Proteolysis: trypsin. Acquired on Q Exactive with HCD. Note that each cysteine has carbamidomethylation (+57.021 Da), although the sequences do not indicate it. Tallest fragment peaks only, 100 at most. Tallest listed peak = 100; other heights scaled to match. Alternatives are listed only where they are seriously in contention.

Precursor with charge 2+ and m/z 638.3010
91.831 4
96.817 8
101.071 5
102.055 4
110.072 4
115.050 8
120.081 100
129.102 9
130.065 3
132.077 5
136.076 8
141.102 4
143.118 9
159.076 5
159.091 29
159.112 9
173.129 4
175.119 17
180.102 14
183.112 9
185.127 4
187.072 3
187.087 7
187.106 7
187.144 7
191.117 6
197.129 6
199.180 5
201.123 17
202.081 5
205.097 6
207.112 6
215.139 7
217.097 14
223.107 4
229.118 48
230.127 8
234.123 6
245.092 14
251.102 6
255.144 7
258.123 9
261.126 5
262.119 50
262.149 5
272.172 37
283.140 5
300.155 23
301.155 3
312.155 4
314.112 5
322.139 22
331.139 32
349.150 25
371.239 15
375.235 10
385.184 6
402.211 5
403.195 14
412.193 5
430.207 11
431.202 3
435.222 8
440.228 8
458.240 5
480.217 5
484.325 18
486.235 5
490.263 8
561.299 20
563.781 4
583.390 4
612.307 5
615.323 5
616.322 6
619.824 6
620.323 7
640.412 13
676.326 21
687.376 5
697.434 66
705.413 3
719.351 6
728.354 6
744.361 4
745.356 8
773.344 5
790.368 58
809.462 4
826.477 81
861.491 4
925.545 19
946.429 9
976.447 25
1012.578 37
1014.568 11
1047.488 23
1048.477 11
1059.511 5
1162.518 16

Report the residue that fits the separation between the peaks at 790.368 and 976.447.
The gap amounts to 186.079; the matching residue is tryptophan (W) at residue mass 186.079.

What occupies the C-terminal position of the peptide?
R, that is, arginine.

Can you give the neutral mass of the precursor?
Applying (m/z − 1.00728) × 2 yields 1274.587 Da.

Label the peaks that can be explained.
159.091 is Imm-W | 175.119 is y1 | 201.123 is a2 | 229.118 is b2 | 262.149 is y2 | 300.155 is b3 | 375.235 is y3 | 458.240 is a4 | 480.217 is y8-NH3^2 | 486.235 is b4 | 490.263 is y4 | 561.299 is y5 | 676.326 is y6 | 773.344 is y7-NH3 | 790.368 is y7 | 976.447 is y8 | 1047.488 is y9 | 1162.518 is y10

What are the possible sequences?
IDAWNDADLSR
Estimated confidence: almost certain, 99%